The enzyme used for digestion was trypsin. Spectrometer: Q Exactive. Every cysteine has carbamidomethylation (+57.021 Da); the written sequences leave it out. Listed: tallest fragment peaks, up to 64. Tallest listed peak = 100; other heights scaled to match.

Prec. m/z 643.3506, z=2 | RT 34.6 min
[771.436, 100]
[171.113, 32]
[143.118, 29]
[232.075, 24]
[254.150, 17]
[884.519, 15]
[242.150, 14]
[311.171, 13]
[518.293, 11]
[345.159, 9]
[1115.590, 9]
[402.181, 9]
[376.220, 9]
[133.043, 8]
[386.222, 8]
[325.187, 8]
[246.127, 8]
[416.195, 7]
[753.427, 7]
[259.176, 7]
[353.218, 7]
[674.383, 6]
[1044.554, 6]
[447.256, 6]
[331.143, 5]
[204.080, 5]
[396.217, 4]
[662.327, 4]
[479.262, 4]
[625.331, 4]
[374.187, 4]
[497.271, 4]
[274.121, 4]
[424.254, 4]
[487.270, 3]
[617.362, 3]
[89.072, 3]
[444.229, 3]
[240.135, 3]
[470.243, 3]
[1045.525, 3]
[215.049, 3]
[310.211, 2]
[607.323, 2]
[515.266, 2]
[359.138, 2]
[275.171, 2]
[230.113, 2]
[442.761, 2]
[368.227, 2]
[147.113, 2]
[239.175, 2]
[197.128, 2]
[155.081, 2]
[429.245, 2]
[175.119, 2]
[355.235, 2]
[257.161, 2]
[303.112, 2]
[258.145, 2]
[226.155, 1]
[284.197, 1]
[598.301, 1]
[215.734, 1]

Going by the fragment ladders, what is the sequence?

Precursor at m/z 643.3506 and 2+, hence neutral mass 1284.687 Da.

Beginning at water plus a proton (19.018), read the y ions from the C-terminus:
y1 147.113: +128.095 = K
y2 275.171: +128.058 = Q
y3 376.220: +101.049 = T
y4 447.256: +71.036 = A
y5 518.293: +71.037 = A
y6 617.362: +99.069 = V
y7 674.383: +57.021 = G
y8 771.436: +97.053 = P
y9 884.519: +113.083 = L/I
y10 1044.554: +160.035 = C(+57.02)
y11 1115.590: +71.036 = A
Step from the final y ion to the whole peptide (MH+): 170.10 = a gap consistent with A + V, or G + L/I

From the N-terminus, the b series, with one proton (1.007) as its origin:
b2 171.113: +170.106 = a gap consistent with A + V, or G + L/I
b3 242.150: +71.037 = A
b4 402.181: +160.031 = C(+57.02)
b5 515.266: +113.085 = L/I

Together the steps give <gap 170.106>ACLPGVAATQK, with each open stretch written as its mass. Any L could be I.

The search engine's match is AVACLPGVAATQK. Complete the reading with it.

The gap of 170.106 is AV, calculated 170.106.
Its calculated mass is 1284.686 Da, and the precursor gives 1284.687.

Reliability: confident
Labelled peaks: {"y1+ +K": 147.113, "y2+ +Q": 275.171, "y3+ +T": 376.220, "y4+ +A": 447.256, "y5+ +A": 518.293, "y6+ +V": 617.362, "y7+ +G": 674.383, "y8+ +P": 771.436, "y8++": 386.222, "y9+ +L": 884.519, "y9++": 442.761, "y10+ +C": 1044.554, "y11+ +A": 1115.590, "b2+ +AV": 171.113, "b3+ +A": 242.150, "b4+ +C": 402.181, "b5+ +L": 515.266, "y2-H2O+": 257.161, "y2-NH3+": 258.145, "y4-H2O+": 429.245, "y8-H2O+": 753.427, "a2+": 143.118, "a4+": 374.187, "a5+": 487.270, "int. PG": 155.081, "int. AC-CO": 204.080, "int. TQ": 230.113, "int. AC": 232.075, "int. CL-CO": 246.127, "int. PGV": 254.150, "int. CL": 274.121, "int. PGVA": 325.187, "int. VAC": 331.143, "int. ACL": 345.159, "int. VACL": 444.229, "int. PGVAAT": 497.271, "imm(C(cam))": 133.043}